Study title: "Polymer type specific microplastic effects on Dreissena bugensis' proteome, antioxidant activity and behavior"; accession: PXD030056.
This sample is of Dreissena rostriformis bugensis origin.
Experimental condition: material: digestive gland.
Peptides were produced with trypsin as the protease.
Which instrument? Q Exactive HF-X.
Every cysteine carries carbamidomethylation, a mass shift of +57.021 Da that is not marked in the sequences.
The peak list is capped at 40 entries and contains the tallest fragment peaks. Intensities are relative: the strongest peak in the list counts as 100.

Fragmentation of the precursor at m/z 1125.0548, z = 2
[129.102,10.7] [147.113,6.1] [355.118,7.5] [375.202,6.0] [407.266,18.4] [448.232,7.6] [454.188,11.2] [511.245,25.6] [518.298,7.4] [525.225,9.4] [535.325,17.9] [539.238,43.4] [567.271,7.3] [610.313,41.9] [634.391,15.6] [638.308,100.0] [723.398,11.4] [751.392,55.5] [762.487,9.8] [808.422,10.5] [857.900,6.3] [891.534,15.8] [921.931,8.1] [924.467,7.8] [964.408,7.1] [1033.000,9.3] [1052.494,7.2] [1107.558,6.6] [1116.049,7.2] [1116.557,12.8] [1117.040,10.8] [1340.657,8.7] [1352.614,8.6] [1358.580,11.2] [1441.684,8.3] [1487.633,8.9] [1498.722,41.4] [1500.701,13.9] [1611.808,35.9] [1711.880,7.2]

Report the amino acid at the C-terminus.
Lysine, i.e. K.

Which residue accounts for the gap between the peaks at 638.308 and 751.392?
The residue matching the gap of 113.084 is leucine or isoleucine (L/I), residue mass 113.084.

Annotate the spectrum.
mz,ion
147.11,y(1)
407.27,y(3)
535.33,y(4)
634.39,y(5)
762.49,y(6)
891.53,y(7)
1340.66,y(11)
1441.68,y(12)
1498.72,y(13)
1611.81,y(14)
924.47,y(16) 2+
1033.00,y(18) 2+
539.24,b(5)
638.31,b(6)
751.39,b(7)
808.42,b(8)
1358.58,b(13)
1487.63,b(14)
857.90,b(16) 2+
921.93,b(17) 2+
129.10,y(1)-H2O
518.30,y(4)-NH3
511.25,a(5)
610.31,a(6)
723.40,a(7)
1116.05,precursor-H2O 2+
1116.56,precursor-NH3 2+
355.12,internal GCH
375.20,internal VQF
454.19,internal GCHV

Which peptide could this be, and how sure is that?
* LAGCHVIGTCSSDEKVQFLK | very high, 99%

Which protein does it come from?
15-oxoprostaglandin 13-reductase (DPMN_053665, A0A9D4HP17, Dreissena polymorpha), residues 168 to 187.

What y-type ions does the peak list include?
y1, y3, y4, y5, y6, y7, y11, y12, y13, y14, y16 and y18.